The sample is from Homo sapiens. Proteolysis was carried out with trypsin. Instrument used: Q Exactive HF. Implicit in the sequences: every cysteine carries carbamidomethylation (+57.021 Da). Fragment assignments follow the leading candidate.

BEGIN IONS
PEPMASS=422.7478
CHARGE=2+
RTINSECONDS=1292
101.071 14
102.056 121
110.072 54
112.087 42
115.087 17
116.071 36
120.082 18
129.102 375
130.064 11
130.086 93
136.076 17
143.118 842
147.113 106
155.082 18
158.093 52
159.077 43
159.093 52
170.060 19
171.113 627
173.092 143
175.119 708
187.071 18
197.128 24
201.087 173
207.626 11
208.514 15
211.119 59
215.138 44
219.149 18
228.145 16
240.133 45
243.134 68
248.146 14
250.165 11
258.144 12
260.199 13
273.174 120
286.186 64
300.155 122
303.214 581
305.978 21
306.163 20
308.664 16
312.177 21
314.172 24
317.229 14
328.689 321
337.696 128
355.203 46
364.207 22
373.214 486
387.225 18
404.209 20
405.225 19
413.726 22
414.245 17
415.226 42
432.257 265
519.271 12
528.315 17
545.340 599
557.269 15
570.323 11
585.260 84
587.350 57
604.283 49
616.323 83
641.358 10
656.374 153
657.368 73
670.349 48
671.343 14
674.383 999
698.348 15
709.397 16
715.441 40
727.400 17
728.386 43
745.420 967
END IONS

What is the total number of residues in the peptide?
Residue count: 7.

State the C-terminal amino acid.
Arginine, R.

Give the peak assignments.
102.056 = imm. E, 112.087 = imm. R-NH3, 143.118 = a2, 158.093 = y1-NH3, 171.113 = b2, 173.092 = int(AE-CO), 175.119 = y1, 201.087 = int(AE), 215.138 = int(EL-CO), 240.133 = int(EK-H2O), 243.134 = int(EL), 258.144 = int(EK), 273.174 = y4 2+, 286.186 = y2-NH3, 300.155 = b3, 303.214 = y2, 314.172 = int(AEL), 328.689 = y5-H2O 2+, 337.696 = y5 2+, 364.207 = y6-H2O 2+, 373.214 = y6 2+, 414.245 = y3-H2O, 415.226 = y3-NH3, 432.257 = y3, 528.315 = y4-NH3, 545.340 = y4, 656.374 = y5-H2O, 674.383 = y5, 728.386 = y6-NH3, 745.420 = y6

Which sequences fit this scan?
VAELEKR
Certainty: almost certain
Next best: none

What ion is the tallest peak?
Ion y5 is the peak at m/z 674.383: the last 5 residues (ELEKR), charge 1+.

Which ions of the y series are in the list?
y1, y2, y3, y4, y5 and y6.